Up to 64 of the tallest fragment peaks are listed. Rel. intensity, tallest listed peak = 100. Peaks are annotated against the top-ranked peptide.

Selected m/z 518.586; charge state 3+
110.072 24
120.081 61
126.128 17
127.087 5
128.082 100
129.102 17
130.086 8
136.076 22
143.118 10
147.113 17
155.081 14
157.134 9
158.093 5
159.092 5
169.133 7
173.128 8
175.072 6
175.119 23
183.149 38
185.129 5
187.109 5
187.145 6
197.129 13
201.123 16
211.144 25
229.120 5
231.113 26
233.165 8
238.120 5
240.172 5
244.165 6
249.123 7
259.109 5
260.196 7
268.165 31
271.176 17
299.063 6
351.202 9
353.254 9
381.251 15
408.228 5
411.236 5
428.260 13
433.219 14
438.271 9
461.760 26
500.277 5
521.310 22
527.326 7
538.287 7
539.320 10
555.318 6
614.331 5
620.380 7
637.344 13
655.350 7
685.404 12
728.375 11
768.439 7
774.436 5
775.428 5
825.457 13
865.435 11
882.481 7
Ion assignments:
imm H: 110.072
imm F: 120.081
imm Y: 136.076
y_1-NH3: 158.093
y_1: 175.119
a_2: 249.123
b_2-H2O: 259.109
y_6++: 433.219
y_8++: 538.287
y_4: 614.331
y_5: 728.375
y_6: 865.435
Proposed sequence: EFDSPLHNYIYR
Probability correct: 0.90
Modifications: none; Calculated monoisotopic mass: 1552.7310 Da; Explained intensity: 23%; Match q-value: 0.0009; Protein match: Germ layers disorganized gldi-3 (gldi-3, P46012)

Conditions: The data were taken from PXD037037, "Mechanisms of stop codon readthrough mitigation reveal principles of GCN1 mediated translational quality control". Species listed for the study: Caenorhabditis elegans and Homo sapiens. The proteins were cleaved with trypsin. Acquisition: HCD on Q Exactive HF.